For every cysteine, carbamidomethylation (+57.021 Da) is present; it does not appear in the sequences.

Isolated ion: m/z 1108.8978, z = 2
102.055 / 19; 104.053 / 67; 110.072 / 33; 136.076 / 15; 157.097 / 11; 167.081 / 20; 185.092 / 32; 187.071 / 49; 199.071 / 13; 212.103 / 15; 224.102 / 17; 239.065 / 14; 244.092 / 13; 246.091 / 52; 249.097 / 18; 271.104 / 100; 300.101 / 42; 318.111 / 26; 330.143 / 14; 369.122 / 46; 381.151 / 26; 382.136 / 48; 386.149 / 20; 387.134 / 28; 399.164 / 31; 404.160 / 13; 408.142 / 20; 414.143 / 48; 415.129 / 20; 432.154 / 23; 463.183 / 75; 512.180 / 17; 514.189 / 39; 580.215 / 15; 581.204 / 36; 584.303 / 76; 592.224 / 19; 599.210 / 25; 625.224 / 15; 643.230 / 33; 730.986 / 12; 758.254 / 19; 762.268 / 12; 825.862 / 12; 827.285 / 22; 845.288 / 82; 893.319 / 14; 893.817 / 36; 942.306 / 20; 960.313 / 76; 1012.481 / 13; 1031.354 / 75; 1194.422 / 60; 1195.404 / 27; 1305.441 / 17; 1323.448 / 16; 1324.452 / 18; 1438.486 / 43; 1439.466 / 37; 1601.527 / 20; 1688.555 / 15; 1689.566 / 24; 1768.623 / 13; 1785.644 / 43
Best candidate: EGMNPSYDEYADSDEDQHD
Posterior probability: 0.99
Alternatives: none in contention
Modifications: none | Theoretical neutral mass: 2215.7760 Da | Error: +2.3 ppm | Backbone bonds with an ion: 16 of 18 | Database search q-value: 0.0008 | Residues whose order the peaks leave open: E1-G2, H18-D19
Assigned peaks: y2 271.104; y3 399.164; y4 514.189; y5 643.230; y6 758.254; y7 845.288; y8 960.313; y9 1031.354; y10 1194.422; y11 1323.448; y12 1438.486; y13 1601.527; y14 1688.555; y15 1785.644; y15^2+ 893.319; b2 187.071; b3 318.111; b4 432.154; y3-H2O 381.151; y3-NH3 382.136; y5-H2O 625.224; y7-H2O 827.285; y8-H2O 942.306; y11-H2O 1305.441; y15-NH3 1768.623; b3-H2O 300.101; b4-H2O 414.143; b4-NH3 415.129; b5-NH3 512.180; b6-NH3 599.210; b7-NH3 762.268; a1 102.055; a4 404.160; int PS-CO 157.097; int PS-H2O 167.081; int PS 185.092; int NP 212.103; int DQ 244.092; int MN 246.091; int YDE 408.142; int PSYD 463.183; int PSYDE 592.224; Imm-M 104.053; Imm-H 110.072; Imm-Y 136.076; y11 13C 1324.452; y14 13C 1689.566

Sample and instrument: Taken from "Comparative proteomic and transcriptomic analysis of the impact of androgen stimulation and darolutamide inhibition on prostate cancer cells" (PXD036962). Derived from Homo sapiens. Sample conditions: strain: VCaP; material: prostate cancer cell line. The proteins underwent trypsin digestion. Spectra from Q Exactive Plus, fragmentation method HCD.